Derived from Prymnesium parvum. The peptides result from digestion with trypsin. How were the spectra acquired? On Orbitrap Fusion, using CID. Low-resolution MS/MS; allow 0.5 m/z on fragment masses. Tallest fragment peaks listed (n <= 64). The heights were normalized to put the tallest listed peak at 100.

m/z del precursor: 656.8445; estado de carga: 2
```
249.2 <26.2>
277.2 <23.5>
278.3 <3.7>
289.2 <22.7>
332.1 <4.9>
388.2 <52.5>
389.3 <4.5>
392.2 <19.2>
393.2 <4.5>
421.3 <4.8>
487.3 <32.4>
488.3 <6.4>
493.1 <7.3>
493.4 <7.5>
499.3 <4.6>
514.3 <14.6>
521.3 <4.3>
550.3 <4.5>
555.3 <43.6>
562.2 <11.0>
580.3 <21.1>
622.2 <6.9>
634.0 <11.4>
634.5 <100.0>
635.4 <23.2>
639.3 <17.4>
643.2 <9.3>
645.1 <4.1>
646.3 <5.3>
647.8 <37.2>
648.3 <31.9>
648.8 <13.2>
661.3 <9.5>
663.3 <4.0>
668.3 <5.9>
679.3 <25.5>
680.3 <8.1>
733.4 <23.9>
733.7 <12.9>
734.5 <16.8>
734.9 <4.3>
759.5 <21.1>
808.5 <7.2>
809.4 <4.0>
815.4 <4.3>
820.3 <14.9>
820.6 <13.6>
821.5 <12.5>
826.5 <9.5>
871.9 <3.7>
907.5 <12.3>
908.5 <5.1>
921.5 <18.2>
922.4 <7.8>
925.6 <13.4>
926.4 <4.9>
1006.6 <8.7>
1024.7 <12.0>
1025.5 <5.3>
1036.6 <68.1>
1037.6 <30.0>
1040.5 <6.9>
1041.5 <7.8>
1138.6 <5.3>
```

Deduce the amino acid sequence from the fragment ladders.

A precursor at m/z 656.8445 with charge 2+ means a neutral mass of 1311.674 Da.

From a start of water plus a proton (19.018), the y ions read from the C-terminal end:
y2 289.2: +270.2 = a gap that fits N + R (order open)
y3 388.2: +99.0 = V
y4 487.3: +99.1 = V
y5 634.5: +147.2 = F
y6 733.4: +98.9 = V
y8 921.5: +188.1 = a gap that fits G + M, or S + T (order open)
y9 1036.6: +115.1 = D
Last y ion to whole peptide (MH+): 276.1 = a gap that fits E + F, or E + M(+15.99), or L/I + Y (order open)

For the b series, read from the N-terminus and start from a proton (1.007):
b2 277.2: +276.2 = a gap that fits E + F, or E + M(+15.99), or L/I + Y (order open)
b3 392.2: +115.0 = D
b5 580.3: +188.1 = a gap that fits G + M, or S + T (order open)
b6 679.3: +99.0 = V
b7 826.5: +147.2 = F
b8 925.6: +99.1 = V
b9 1024.7: +99.1 = V
b10 1138.6: +113.9 = N
MH+ less water exceeds the last b ion by 156.1, corresponding to R

Partial sequence: (276.2 Da)D(188.1 Da)VFVVNR.

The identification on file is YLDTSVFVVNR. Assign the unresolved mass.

276.2: YL, 276.147 by calculation
188.1: TS, 188.080 by calculation
Whole peptide: calculated 1311.682 Da, measured 1311.674.

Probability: 0.99
Ion assignments: {"y_5": 634.5, "y_9": 1036.6, "y_3": 388.2, "p-H2O(2+)": 647.8, "y_4": 487.3, "y_9 M+1": 1037.6, "a_2": 249.2, "b_6": 679.3, "y_6": 733.4, "b_2": 277.2, "y_5 M+1": 635.4, "y_2": 289.2, "b_5": 580.3, "b_3": 392.2, "y_8": 921.5, "b_8": 925.6, "b_8-H2O": 907.5, "b_9": 1024.7, "b_5-H2O": 562.2, "b_6-H2O": 661.3, "b_7": 826.5, "b_9-H2O": 1006.6, "b_6 M+1": 680.3, "y_8 M+1": 922.4, "b_7-H2O": 808.5, "y_4 M+1": 488.3, "b_10": 1138.6, "b_9 M+1": 1025.5, "b_8 M+1": 926.4, "b_3 M+1": 393.2, "y_3 M+1": 389.3}